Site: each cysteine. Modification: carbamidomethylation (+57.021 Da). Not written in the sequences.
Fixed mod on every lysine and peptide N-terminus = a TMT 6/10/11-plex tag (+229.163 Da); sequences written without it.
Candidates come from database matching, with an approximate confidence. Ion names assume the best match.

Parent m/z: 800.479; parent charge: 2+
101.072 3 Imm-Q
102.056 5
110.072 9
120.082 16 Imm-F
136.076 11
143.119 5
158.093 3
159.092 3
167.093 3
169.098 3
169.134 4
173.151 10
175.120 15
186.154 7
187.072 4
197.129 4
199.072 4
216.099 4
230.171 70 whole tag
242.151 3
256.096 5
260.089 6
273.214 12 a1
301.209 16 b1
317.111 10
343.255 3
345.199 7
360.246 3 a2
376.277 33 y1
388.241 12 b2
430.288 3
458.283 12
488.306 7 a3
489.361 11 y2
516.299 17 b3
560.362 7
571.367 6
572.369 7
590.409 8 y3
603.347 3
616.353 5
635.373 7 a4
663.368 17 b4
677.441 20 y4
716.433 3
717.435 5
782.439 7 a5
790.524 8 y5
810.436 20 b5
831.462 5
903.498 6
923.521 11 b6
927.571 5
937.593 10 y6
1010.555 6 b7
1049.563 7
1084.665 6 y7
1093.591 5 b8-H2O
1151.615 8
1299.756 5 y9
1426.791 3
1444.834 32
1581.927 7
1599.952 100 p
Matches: {"ASQFFISTLK": "99%"}
Mods: only the fixed ones | Bonds covered: 9 of 9 | Protein match: Proline--tRNA ligase (proS, Q0K6Q0) | Protein positions: 3-12 | Species: Cupriavidus necator | Precursor neutral mass: 1598.943 Da | Order taken from the database: none

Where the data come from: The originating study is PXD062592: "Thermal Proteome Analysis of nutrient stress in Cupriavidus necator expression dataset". Derived from Cupriavidus necator H16. Conditions of this sample: strain: H16; material: cells. Digested with trypsin. The mass spectrometer used for acquisition was Q Exactive. Fragment m/z values are singly charged equivalents where a charge could be assigned, and as recorded otherwise.